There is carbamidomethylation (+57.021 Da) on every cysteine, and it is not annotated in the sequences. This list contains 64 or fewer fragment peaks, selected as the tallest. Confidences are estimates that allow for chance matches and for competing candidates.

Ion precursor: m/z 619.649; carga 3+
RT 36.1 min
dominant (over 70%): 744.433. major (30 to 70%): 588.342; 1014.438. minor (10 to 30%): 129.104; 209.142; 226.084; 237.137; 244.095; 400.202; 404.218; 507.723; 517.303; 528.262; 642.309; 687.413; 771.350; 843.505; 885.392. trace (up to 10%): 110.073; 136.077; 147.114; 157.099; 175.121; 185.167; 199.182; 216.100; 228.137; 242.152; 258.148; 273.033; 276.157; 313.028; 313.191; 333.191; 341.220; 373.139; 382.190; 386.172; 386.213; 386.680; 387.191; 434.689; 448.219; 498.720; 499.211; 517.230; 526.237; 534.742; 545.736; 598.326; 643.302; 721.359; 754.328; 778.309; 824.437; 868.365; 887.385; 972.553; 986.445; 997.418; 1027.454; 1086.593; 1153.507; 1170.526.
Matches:
- HVYQNENEVGVAIQEK (99%)
Mods: none; Monoisotopic mass: 1855.9064 Da; Intensity explained: 88%; Bonds covered: 14 of 15; Source protein: Aldo-keto reductase family 1 member B1 (AKR1B1, P15121); Position in protein: 47-62; Stretches of unproven order: H1-V2
Ions assigned: 744.433: y7, 588.342: y5, 1014.438: b8, 843.505: y8, 507.723: b8 2+, 771.350: b6, 244.095: internal-NE, 642.309: b5, 237.137: b2, 129.104: y1-H2O, 517.303: y4, 528.262: b4, 885.392: b7, 404.218: y3, 226.084: internal-NE-H2O, 209.142: a2, 687.413: y6, 400.202: b3, 387.191: y3-NH3, 110.073: H immonium, 382.190: b3-H2O, 228.137: internal-GVA, 157.099: internal-VG, 276.157: y2, 997.418: b8-NH3, 258.148: y2-H2O, 1170.526: b10, 499.211: b8-NH3 2+, 341.220: internal-GVAI, 972.553: y9, 434.689: b7-NH3 2+, 242.152: internal-IQ, 136.077: Y immonium, 754.328: b6-NH3, 147.114: y1, 216.100: internal-NE-CO, 1153.507: b10-NH3, 868.365: b7-NH3, 1086.593: y10, 373.139: internal-ENE, 986.445: a8, 498.720: b8-H2O 2+, 313.191: internal-AIQ

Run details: This sample is of Homo sapiens origin. Fragmentation was carried out by HCD.